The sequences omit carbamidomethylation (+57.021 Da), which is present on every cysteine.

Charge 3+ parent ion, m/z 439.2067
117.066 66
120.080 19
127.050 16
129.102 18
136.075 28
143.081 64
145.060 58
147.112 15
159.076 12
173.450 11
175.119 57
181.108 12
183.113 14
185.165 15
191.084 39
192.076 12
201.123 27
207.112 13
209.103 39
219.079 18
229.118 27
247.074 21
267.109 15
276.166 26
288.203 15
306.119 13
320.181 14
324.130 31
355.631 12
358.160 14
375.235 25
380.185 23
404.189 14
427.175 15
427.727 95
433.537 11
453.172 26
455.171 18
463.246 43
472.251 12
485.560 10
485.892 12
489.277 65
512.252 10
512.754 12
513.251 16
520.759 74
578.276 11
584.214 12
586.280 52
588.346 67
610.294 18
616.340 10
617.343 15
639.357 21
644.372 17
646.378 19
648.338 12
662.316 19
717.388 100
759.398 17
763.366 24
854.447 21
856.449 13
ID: GSMDAHEVNSLR
Assignment confidence: 99%
Not ruled out: n/a
Mods: none
Elemental formula: C52H86N18O20S
Monoisotopic mass: 1314.5986 Da
Mass error: -0.3 ppm
Share of listed intensity explained: 64%
Bonds covered: 10 of 11
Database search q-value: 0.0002
Protein: Probable protease SohB (sohB, P0AG14)
Location: 110-121
Ions assigned: a(2) (117.07) | b(2)-H2O (127.05) | b(2) (145.06) | y(1) (175.12) | int. AH-CO (181.11) | int. SL-H2O (183.11) | int. SM-CO (191.08) | int. SL (201.12) | int. AH (209.10) | int. SM (219.08) | int. EV (229.12) | int. MD (247.07) | int. HE (267.11) | y(2) (288.20) | int. DAH (324.13) | b(7)-H2O^2+ (355.63) | y(3) (375.24) | y(7)^2+ (427.73) | int. DAHE (453.17) | int. MDAH (455.17) | y(8)^2+ (463.25) | y(4)-NH3 (472.25) | y(4) (489.28) | y(9)^2+ (520.76) | y(10)^2+ (586.28) | y(5) (588.35) | y(6) (717.39) | y(7) (854.45)

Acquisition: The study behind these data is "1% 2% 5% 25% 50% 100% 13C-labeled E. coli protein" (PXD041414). The sample analysed here came from Escherichia coli. Sample conditions: material: cells; medium: M9 minimal medium with glucose; extract: TCA-acetone protein extract, FASP tryptic digest; treatment: 13C-glucose labelling; dose: 5% 13C atom abundance. The protease used was trypsin. The peptide ions were fragmented by HCD; the mass spectrometer was Orbitrap Fusion.